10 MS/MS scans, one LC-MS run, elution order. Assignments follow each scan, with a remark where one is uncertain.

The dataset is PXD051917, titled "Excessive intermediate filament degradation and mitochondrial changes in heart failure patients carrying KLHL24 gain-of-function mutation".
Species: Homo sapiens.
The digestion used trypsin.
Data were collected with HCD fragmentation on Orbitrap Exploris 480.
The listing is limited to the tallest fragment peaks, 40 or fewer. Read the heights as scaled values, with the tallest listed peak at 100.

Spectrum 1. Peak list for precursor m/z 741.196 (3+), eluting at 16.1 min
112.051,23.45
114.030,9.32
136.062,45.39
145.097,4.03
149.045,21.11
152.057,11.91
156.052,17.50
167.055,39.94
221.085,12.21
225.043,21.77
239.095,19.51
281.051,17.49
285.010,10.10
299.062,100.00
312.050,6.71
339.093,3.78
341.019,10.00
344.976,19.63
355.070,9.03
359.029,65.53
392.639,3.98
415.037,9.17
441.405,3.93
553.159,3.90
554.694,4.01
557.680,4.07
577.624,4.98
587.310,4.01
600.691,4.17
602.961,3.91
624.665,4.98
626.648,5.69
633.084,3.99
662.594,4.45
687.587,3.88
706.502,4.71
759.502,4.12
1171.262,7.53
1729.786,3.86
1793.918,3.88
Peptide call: no confident match

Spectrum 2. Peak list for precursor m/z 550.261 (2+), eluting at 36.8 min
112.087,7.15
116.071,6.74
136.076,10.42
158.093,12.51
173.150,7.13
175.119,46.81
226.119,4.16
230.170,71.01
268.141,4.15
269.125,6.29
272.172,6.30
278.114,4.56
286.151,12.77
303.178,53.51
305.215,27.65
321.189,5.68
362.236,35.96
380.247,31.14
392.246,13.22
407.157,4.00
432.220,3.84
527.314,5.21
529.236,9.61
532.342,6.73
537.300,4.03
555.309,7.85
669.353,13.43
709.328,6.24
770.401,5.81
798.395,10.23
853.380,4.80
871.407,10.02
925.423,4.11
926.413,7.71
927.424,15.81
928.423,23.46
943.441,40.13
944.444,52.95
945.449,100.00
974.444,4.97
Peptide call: no confident match

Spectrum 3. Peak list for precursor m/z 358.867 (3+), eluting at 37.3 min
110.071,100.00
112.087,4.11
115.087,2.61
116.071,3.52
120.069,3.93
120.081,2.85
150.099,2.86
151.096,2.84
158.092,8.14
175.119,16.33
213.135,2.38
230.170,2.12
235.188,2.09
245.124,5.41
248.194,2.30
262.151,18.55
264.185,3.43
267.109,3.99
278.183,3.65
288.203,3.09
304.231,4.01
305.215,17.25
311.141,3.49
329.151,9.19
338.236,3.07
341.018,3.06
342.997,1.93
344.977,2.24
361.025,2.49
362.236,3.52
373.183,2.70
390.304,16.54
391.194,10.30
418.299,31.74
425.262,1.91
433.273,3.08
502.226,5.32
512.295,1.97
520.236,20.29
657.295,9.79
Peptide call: unknown

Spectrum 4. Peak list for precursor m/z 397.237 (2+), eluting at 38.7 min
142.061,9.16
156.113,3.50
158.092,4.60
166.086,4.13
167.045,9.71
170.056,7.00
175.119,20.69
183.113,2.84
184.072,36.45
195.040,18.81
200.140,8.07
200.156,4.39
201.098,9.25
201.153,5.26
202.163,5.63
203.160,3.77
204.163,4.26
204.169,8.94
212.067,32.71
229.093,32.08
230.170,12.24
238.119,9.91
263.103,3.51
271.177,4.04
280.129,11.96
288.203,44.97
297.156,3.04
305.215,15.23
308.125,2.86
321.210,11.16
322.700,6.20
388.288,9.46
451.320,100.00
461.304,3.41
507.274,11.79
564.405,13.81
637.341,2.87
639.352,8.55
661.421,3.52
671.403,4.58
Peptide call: unidentified

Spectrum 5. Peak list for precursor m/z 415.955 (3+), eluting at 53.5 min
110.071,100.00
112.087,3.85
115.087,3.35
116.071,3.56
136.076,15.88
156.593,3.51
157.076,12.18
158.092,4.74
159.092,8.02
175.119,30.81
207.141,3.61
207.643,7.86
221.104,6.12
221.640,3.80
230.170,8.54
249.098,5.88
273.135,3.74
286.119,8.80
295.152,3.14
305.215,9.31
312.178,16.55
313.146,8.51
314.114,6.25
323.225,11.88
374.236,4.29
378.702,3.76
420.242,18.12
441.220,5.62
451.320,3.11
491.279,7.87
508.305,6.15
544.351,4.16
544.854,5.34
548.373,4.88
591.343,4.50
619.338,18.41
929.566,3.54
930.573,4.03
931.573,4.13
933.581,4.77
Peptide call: unassigned

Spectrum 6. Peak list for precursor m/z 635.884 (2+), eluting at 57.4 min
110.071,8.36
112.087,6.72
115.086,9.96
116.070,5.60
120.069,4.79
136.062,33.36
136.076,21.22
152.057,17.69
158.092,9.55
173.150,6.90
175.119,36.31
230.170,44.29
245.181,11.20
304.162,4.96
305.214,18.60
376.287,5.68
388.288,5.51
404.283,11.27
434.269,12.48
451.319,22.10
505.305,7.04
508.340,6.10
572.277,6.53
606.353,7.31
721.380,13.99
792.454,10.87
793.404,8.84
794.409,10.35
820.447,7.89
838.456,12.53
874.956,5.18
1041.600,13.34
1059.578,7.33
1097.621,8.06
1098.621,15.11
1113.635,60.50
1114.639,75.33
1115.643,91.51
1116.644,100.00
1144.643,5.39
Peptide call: not identified

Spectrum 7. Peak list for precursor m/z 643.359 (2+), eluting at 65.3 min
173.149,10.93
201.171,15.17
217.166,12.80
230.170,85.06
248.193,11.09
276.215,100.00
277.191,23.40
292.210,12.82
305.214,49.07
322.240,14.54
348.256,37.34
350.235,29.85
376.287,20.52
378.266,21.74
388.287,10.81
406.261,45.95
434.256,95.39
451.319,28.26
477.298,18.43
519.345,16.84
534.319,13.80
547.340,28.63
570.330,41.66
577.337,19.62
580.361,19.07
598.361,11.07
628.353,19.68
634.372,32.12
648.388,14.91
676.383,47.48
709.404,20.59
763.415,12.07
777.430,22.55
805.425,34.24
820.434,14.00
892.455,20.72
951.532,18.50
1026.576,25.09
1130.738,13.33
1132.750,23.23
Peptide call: unassigned

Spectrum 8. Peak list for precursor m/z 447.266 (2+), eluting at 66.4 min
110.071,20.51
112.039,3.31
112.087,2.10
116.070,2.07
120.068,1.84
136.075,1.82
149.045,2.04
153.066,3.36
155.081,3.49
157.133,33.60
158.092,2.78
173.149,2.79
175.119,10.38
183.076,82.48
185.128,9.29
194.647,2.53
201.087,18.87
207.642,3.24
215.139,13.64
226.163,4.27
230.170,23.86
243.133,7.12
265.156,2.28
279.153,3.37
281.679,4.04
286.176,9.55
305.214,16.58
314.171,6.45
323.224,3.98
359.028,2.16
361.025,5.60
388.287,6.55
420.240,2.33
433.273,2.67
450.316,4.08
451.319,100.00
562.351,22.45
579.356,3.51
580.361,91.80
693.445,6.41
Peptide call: no confident match

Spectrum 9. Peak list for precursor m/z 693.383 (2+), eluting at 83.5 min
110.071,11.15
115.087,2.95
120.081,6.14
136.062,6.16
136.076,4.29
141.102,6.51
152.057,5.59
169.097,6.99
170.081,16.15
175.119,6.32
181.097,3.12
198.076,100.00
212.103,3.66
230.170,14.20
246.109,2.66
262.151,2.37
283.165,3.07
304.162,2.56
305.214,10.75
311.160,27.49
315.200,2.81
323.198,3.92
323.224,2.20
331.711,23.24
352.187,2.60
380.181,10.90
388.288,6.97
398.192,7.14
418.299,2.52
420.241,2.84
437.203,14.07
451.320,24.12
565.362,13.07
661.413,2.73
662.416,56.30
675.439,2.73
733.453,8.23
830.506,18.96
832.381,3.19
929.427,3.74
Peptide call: none found

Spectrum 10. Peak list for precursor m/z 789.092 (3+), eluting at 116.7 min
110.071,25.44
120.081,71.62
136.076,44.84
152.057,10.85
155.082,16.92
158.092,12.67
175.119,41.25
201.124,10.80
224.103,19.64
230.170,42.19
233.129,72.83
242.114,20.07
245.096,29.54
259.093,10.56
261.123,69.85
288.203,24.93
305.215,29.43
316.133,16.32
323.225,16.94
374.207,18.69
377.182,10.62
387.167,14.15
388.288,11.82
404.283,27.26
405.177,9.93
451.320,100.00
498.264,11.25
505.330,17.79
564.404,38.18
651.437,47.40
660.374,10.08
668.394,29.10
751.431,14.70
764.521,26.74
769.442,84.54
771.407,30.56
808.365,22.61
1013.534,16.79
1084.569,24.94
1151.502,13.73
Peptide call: unidentified
A peptide near this m/z would explain some peaks: (tmtpro)-VTYTPM(ox)APGSYLISIK(tmtpro)/3 at m/z 789.11, with y_1 451.320, b_2 505.330, y_2 564.404, y_3 651.437, b_3 668.394, y_4 764.521, b_4 769.442, b_6 1013.534, b_7 1084.569